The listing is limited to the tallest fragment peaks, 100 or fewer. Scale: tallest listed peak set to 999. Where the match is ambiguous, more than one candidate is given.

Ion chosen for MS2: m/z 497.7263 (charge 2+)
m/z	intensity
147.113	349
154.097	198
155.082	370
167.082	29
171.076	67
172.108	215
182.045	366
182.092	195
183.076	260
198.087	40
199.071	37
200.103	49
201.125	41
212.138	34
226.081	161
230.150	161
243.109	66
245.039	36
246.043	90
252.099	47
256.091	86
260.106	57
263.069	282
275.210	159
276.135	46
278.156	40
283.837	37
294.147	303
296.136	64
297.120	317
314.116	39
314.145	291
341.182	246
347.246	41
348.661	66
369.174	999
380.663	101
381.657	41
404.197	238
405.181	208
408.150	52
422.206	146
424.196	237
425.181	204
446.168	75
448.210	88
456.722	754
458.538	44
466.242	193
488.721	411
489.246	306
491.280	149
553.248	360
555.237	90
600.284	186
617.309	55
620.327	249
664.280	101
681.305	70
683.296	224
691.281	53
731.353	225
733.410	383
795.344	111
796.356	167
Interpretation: QANQMQM[Oxidation]K [99%]
Theoretical neutral mass: 993.4372 Da
Precursor mass error: +0.9 ppm
Matched intensity: 46%
Cleavages seen: 6 of 7
Order taken from the database: Q1-A2
Matched peaks: 147.11 [y1], 172.11 [a2], 182.09 [b2-H2O], 183.08 [b2-NH3], 200.10 [b2], 230.15 [y2-CH4SO], 276.14 [y2-H2O], 294.15 [y2], 296.14 [b3-H2O], 297.12 [b3-NH3], 314.15 [b3], 404.20 [y3-H2O], 405.18 [y3-NH3], 422.21 [y3], 424.20 [b4-H2O], 425.18 [b4-NH3], 488.72 [precursor-H2O^2+], 489.25 [y4-CH4SO], 553.25 [y4], 555.24 [b5-H2O], 617.31 [y5-CH4SO], 664.28 [y5-NH3], 681.31 [y5], 683.30 [b6-H2O], 731.35 [y6-CH4SO], 795.34 [y6]

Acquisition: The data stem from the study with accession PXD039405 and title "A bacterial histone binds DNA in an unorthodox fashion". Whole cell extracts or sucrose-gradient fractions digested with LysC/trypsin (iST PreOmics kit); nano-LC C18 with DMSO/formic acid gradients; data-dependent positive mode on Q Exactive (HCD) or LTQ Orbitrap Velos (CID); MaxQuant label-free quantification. Conditions of this sample: organism: Bdellovibrio bacteriovorus; material: cells; extract: whole cell extract; method: Q Exactive, HCD, 120 min gradient. The enzyme used for digestion was trypsin. Fragmentation was done with HCD.